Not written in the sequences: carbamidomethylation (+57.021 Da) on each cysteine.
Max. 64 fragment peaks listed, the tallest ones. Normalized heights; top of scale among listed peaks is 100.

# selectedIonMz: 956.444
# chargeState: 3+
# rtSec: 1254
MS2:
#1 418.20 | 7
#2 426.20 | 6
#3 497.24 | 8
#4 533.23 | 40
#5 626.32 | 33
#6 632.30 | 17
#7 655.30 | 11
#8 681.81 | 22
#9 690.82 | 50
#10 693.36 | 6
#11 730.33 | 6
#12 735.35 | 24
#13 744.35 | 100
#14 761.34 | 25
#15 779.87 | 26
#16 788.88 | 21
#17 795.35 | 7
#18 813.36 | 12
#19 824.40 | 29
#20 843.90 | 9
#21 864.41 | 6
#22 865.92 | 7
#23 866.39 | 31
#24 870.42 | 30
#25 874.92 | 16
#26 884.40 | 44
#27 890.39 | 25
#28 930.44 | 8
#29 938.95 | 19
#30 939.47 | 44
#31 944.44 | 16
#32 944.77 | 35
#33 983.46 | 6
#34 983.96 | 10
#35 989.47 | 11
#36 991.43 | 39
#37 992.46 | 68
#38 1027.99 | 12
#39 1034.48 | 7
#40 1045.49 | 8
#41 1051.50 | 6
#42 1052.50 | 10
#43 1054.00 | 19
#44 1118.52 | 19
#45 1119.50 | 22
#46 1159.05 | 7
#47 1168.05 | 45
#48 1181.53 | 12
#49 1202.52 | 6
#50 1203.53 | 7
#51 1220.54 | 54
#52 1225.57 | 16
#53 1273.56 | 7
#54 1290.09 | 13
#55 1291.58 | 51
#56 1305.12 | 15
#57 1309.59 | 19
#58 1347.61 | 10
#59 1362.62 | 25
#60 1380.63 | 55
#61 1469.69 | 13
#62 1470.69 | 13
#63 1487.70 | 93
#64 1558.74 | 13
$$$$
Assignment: EEPAKEEAPAEQAPVATQTEEVDENR (99%)
Modified residues: none
Theoretical neutral mass: 2866.3105 Da
Matched intensity: 91%
Cleavages seen: 17 of 25
Peak labels:
- 744.35: y13²⁺
- 1487.70: y13
- 992.46: y18²⁺
- 1380.63: b13
- 1220.54: y10
- 1291.58: y11
- 690.82: b13²⁺
- 1168.05: b22²⁺
- 884.40: b8
- 533.23: y4
- 991.43: y8
- 626.32: internal PAKEEA
- 866.39: b8-H2O
- 870.42: y24³⁺
- 824.40: b16²⁺
- 779.87: y14²⁺
- 761.34: y6
- 1362.62: b13-H2O
- 890.39: y7
- 735.35: y13-H2O²⁺
- 1119.50: y9
- 681.81: b13-H2O²⁺
- 788.88: b15²⁺
- 1054.00: b20²⁺
- 1118.52: b21²⁺
- 938.95: b18²⁺
- 1309.59: b12
- 632.30: y5
- 874.92: b17²⁺
- 1225.57: b23²⁺
- 1305.12: y24²⁺
- 1470.69: y13-NH3
- 1558.74: y14
- 1290.09: b24²⁺
- 1469.69: y13-H2O
- 1027.99: y19²⁺
- 1181.53: b11
- 813.36: b7
- 989.47: b19²⁺
- 655.30: b12²⁺
- 1052.50: b10
- 983.96: y18-NH3²⁺
- 843.90: y15²⁺
- 497.24: internal PAEQA
- 930.44: b18-NH3²⁺
- 1159.05: b22-H2O²⁺
- 795.35: b7-H2O
- 418.20: y3
- 1034.48: b10-H2O
- 1203.53: y10-H2O M+1
- 865.92: b17-H2O²⁺
- 1273.56: y11-H2O
- 426.20: internal PAEQ
- 1202.52: y10-H2O
- 983.46: y18-H2O²⁺
- 730.33: b14-H2O²⁺

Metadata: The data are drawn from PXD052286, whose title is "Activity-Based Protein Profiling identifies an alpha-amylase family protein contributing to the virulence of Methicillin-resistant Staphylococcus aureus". The sample analysed here came from Staphylococcus aureus. The sample: strain: USA300 JE2; material: cells; medium: tryptic soy agar with 100 mM MgCl2; time: 24 h growth; extract: streptavidin enrichment of probe-labelled proteins. Proteins were subjected to digestion with trypsin. Setup: LTQ Orbitrap, CID.